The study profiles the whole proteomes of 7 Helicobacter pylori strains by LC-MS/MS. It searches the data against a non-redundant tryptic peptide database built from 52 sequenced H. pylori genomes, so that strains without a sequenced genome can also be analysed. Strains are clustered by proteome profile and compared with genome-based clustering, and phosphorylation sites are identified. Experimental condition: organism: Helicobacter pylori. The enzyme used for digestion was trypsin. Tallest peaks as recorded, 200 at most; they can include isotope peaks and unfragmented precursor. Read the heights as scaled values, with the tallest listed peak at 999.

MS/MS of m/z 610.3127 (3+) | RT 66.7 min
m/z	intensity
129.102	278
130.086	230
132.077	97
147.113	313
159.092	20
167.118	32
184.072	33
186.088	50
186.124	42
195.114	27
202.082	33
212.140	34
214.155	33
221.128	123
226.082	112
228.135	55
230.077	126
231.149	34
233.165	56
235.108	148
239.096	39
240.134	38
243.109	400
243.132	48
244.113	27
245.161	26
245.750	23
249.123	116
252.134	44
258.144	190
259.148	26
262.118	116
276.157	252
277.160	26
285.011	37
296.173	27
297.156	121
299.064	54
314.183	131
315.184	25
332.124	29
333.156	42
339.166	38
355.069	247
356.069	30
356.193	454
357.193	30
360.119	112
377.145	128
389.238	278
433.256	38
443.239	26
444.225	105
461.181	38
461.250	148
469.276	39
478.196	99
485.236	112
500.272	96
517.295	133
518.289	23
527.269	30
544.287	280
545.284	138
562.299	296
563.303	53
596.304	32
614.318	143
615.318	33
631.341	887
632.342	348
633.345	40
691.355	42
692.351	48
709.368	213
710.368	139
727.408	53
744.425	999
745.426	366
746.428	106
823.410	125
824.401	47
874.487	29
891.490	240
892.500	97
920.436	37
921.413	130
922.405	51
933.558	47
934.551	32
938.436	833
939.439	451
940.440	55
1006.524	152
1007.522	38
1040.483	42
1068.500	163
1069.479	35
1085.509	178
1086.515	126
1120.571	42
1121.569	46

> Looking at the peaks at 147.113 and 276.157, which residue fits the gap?
The separation is 129.044, consistent with glutamate (E) at residue mass 129.043.

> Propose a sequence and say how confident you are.
KGQFTFNDFLNQIEK, 99%

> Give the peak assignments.
147.113 = y1+, 276.157 = y2+, 389.238 = y3+, 517.295 = y4+, 631.341 = y5+, 744.425 = y6+, 891.490 = y7+, 1006.524 = y8+, 1120.571 = y9+, 186.124 = b2+, 314.183 = b3+, 461.250 = b4+, 562.299 = b5+, 709.368 = b6+, 823.410 = b7+, 938.436 = b8+, 1085.509 = b9+, 129.102 = y1-H2O+, 130.086 = y1-NH3+, 258.144 = y2-H2O+, 500.272 = y4-NH3+, 614.318 = y5-NH3+, 296.173 = b3-H2O+, 297.156 = b3-NH3+, 443.239 = b4-H2O+, 444.225 = b4-NH3+, 544.287 = b5-H2O+, 691.355 = b6-H2O+, 921.413 = b8-NH3+, 433.256 = a4+, 186.088 = int. GQ, 202.082 = int. ND-CO, 221.128 = int. FT-CO, 228.135 = int. LN, 230.077 = int. ND, 243.109 = int. NQ, 243.132 = int. IE, 249.123 = int. FT, 262.118 = int. FN, 333.156 = int. GQF, 356.193 = int. LNQ, 377.145 = int. FND, 469.276 = int. LNQI, 478.196 = int. TFND, 485.236 = int. NQIE, 244.113 = int. NQ M+1, 259.148 = y2-H2O+ M+1, 277.160 = y2+ M+1, 315.184 = b3+ M+1, 357.193 = int. LNQ M+1, 563.303 = b5+ M+1, 615.318 = y5-NH3+ M+1, 632.342 = y5+ M+1, 633.345 = y5+ M+2, 710.368 = b6+ M+1, 745.426 = y6+ M+1, 746.428 = y6+ M+2, 892.500 = y7+ M+1, 939.439 = b8+ M+1, 940.440 = b8+ M+2, 1007.522 = y8+ M+1, 1086.515 = b9+ M+1, 1121.569 = y9+ M+1

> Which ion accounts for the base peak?
The ion y6+ gives the peak at m/z 744.425; it corresponds to the last 6 residues (LNQIEK), charge 1+.

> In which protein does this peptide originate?
Signal recognition particle protein (ffh, P56005, Helicobacter pylori), residues 317 to 331.

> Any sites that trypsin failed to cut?
Uncut after K1; total 1.

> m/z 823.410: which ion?
For m/z 823.410, the assignment is b7+: the first 7 residues (KGQFTFN), charge 1+.